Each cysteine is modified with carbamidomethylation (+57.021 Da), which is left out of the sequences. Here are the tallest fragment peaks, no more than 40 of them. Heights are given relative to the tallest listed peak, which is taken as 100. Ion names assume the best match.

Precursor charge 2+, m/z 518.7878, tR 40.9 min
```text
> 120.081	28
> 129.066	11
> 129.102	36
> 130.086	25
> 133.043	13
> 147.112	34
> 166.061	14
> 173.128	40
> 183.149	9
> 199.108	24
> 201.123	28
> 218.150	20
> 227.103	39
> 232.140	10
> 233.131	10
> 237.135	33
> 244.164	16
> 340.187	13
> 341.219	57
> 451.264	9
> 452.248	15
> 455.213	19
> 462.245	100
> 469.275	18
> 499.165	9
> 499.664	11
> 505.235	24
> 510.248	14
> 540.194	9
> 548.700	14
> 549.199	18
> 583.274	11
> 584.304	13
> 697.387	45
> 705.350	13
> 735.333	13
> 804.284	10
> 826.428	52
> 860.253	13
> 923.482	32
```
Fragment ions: [(147.112, "y(1)"), (244.164, "y(2)"), (341.219, "y(3)"), (469.275, "y(4)"), (584.304, "y(5)"), (697.387, "y(6)"), (826.428, "y(7)"), (923.482, "y(8)"), (462.245, "y(8)²⁺"), (340.187, "b(3)"), (129.102, "y(1)-H2O"), (130.086, "y(1)-NH3"), (451.264, "y(4)-H2O"), (452.248, "y(4)-NH3"), (183.149, "a(2)"), (199.108, "int. PE-CO"), (227.103, "int. PE"), (455.213, "int. PELD"), (583.274, "int. PELDQ")]
Putative peptide: IPELDQPPK
How sure: 99%
Alternatives: none
Modified residues: none
Formula: C47H77N11O15
Theoretical neutral mass: 1035.5601 Da
Bonds covered: 8 of 8
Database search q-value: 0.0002

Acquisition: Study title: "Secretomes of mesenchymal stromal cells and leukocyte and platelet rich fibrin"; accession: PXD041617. organism=Homo sapiens. Sample details: material: L-PRF conditioned medium; extract: conditioned medium, 3 kDa ultrafiltration. Digest: trypsin. The instrument was LTQ Orbitrap Elite, and the fragmentation method was HCD.